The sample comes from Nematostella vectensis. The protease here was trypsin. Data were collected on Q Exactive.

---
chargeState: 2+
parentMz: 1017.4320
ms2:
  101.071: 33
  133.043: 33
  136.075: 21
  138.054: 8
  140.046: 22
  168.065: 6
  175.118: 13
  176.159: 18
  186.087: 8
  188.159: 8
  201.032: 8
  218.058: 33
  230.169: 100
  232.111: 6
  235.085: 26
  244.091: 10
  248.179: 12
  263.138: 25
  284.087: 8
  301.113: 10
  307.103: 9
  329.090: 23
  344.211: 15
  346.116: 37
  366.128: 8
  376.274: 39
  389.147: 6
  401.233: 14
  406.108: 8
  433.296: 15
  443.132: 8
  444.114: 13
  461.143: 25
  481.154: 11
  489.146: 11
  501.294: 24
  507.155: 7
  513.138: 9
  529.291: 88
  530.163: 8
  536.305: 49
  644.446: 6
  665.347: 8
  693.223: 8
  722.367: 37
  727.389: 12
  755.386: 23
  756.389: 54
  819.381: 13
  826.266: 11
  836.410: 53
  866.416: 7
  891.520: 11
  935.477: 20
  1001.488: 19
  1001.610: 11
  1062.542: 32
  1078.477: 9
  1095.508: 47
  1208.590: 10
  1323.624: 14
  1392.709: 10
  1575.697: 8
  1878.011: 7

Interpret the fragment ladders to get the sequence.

The 2+ precursor ion, m/z 1017.4320, has neutral mass 2032.849 Da.

Beginning at water plus a proton (19.018), read the y ions from the C-terminus:
y1 376.274: +357.256 = K(+229.16)
y2 536.305: +160.031 = C(+57.02)
y3 665.347: +129.042 = E
y4 722.367: +57.020 = G
y5 836.410: +114.043 = N
y6 935.477: +99.067 = V
y7 1095.508: +160.031 = C(+57.02)
y8 1208.590: +113.082 = L/I
y9 1323.624: +115.034 = D
Subtract the last y ion from the whole peptide (MH+): 710.23 = a gap, not read here

b ladder from the N-terminus, baseline proton = 1.007:
b2 218.058: +217.051 = maybe C(+57.02) + G; order not shown
b3 346.116: +128.058 = Q
b4 461.143: +115.027 = D
b(n) 826.266: +365.123 = a gap, not read here

Given the precursor mass, the b ion at 461.143 and the y ion at 1323.624 break bonds that are 250.10 apart: maybe S + Y; order not shown

Sequence with mass gaps: (217.051 Da)QD(250.10 Da)DLC(+57.02)VNGEC(+57.02)K(+229.16). L is written for L/I.

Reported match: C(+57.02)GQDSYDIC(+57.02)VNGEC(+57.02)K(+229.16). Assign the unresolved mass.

217.051 = C(+57.02)G (calculated 217.052)
250.10 = SY (calculated 250.095)
Whole peptide: calculated 2032.849 Da, measured 2032.849.

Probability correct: 99%
Peak assignments:
230.169  intact tag
836.410  y5
536.305  y2
1095.508  y7
376.274  y1
346.116  b3
722.367  y4
133.043  a1
101.071  immonium Q
218.058  b2
461.143  b4
329.090  b3-NH3
136.075  immonium Y
935.477  y6
1323.624  y9
819.381  y5-NH3
444.114  b4-NH3
481.154  internal-DSYD
826.266  b7
244.091  internal-QD
301.113  internal-GQD
1208.590  y8
1078.477  y7-NH3
366.128  internal-DSY
693.223  b6-H2O
443.132  b4-H2O
186.087  internal-GQ
530.163  b5-H2O
665.347  y3
389.147  internal-DIC(+57.02)